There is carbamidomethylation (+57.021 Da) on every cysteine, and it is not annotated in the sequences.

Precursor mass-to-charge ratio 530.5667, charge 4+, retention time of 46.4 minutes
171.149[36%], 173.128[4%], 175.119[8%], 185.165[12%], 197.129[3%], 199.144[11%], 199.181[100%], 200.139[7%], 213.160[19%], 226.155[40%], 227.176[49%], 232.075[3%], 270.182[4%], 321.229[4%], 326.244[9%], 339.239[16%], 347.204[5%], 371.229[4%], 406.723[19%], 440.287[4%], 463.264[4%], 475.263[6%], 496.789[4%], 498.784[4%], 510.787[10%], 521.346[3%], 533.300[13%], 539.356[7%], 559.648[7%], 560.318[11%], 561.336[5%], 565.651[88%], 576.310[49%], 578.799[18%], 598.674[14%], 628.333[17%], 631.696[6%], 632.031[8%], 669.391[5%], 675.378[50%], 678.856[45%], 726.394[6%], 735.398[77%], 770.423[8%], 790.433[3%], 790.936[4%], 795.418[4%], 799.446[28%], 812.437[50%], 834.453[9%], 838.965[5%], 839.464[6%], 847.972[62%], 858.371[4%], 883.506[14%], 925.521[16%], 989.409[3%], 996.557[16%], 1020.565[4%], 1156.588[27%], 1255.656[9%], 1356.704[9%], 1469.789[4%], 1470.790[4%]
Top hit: LLVVPKLTVCALHVTQTAR (confident)
PTMs: only the fixed ones; Explained intensity: 90%
Assignments:
- y1, 175.119
- y3, 347.204
- y4, 475.263
- y5, 576.310
- y6, 675.378
- y7, 812.437
- y7(2+), 406.723
- y8, 925.521
- y8(2+), 463.264
- y9, 996.557
- y9(2+), 498.784
- y10, 1156.588
- y10(2+), 578.799
- y11, 1255.656
- y11(2+), 628.333
- y12, 1356.704
- y12(2+), 678.856
- y13, 1469.789
- y13(2+), 735.398
- y14(2+), 799.446
- y14(3+), 533.300
- y15(2+), 847.972
- y15(3+), 565.651
- y16(3+), 598.674
- y17(3+), 631.696
- y18(3+), 669.391
- b2, 227.176
- b3, 326.244
- y7-NH3, 795.418
- y13-H2O(2+), 726.394
- y14-H2O(2+), 790.433
- y14-NH3(2+), 790.936
- y15-H2O(2+), 838.965
- y15-NH3(2+), 839.464
- a2, 199.181
- int. VV-CO, 171.149
- int. LV-CO, 185.165
- int. VP, 197.129
- int. VV, 199.144
- int. LV, 213.160
- int. PK, 226.155
- int. CA, 232.075
- int. PKL, 339.239
- int. PKLT, 440.287
- int. PKLTV, 539.356
- y17(3+) iso1, 632.031
- y13 iso1, 1470.790

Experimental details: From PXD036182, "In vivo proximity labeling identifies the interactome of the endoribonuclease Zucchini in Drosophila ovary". Source organism: Drosophila melanogaster. Conditions of this sample: material: ovary; extract: streptavidin-enriched biotinylated peptides. Cleaved with trypsin. MS2 spectra: HCD, acquired on Orbitrap Eclipse.